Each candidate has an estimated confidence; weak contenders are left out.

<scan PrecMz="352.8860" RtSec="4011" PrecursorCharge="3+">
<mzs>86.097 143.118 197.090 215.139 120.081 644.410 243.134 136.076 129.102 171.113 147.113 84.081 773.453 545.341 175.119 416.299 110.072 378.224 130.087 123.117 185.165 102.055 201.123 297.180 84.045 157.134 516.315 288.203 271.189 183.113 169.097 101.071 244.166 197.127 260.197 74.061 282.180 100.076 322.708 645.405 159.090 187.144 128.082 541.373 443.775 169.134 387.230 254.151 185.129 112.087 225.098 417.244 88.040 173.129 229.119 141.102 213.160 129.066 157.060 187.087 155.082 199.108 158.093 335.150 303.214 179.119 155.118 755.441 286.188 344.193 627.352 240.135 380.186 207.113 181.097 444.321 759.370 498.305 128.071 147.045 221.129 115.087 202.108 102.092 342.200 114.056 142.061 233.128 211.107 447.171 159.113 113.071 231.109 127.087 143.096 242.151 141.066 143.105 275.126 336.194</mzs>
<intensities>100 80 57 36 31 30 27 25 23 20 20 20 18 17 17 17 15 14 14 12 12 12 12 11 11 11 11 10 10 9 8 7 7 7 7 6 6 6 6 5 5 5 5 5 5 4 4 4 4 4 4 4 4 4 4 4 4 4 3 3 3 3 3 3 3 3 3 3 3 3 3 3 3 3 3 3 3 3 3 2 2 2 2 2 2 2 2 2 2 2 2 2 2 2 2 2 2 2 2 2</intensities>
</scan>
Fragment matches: 147.113 [y1], 74.061 [y1++], 303.214 [y2], 416.299 [y3], 545.341 [y4], 644.410 [y5], 322.708 [y5++], 773.453 [y6], 387.230 [y6++], 443.775 [y7++], 171.113 [b2], 129.102 [y1-H2O], 130.087 [y1-NH3], 286.188 [y2-NH3], 755.441 [y6-H2O], 378.224 [y6-H2O++], 143.118 [a2], 342.200 [int(VLE)], 498.305 [int(VELR)], 84.045 [imm E-H2O], 84.081 [imm K-NH3], 86.097 [imm L/I], 102.055 [imm E], 112.087 [imm R-NH3]
Proposed peptides:
* AVLEVELRK (confidence 99%)
Chemical formula: C47H85N13O14; Monoisotopic mass: 1055.6339 Da; Precursor error: +2.2 ppm; Backbone bonds with an ion: 7 of 8; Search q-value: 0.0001; Protein's organism: Caenorhabditis elegans; Observed mass: 1055.636 Da

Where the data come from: The study's record names Caenorhabditis elegans and Homo sapiens. Proteolysis was carried out with trypsin. Spectra were recorded on Q Exactive HF using HCD fragmentation.